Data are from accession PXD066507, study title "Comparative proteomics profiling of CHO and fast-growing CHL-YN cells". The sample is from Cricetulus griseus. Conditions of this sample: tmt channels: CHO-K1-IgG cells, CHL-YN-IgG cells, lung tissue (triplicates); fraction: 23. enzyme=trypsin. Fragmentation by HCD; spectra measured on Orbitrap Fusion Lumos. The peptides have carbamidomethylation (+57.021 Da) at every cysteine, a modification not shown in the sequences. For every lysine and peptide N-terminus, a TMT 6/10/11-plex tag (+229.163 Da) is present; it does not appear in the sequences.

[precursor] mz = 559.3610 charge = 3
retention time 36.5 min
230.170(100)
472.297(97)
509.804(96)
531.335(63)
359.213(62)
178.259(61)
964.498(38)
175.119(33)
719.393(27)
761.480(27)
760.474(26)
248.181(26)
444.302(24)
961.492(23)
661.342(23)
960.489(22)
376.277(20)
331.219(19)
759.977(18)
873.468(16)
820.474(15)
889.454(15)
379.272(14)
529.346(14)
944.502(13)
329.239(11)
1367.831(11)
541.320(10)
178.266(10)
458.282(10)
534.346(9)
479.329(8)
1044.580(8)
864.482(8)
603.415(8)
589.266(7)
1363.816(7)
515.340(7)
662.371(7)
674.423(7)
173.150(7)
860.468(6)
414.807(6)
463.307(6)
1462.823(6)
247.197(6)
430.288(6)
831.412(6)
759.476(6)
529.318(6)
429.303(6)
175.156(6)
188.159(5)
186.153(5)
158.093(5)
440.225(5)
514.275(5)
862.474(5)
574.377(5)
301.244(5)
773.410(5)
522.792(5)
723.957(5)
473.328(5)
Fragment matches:
230.170: cleaved tag
301.244: a1
329.239: b1
376.277: y1
379.272: b3++
463.307: y2
479.329: b5++
534.346: y3
674.423: y10++
820.474: y7
Peptide matches:
#1 VAKVTGGAASK | 0.90
Theoretical neutral mass: 1675.0601 Da; Error: +0.6 ppm; Cleavages seen: 7 of 10; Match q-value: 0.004; Protein: Large ribosomal subunit protein uL29 (Rpl35, A0A8C2QIT5); Organism: Cricetulus griseus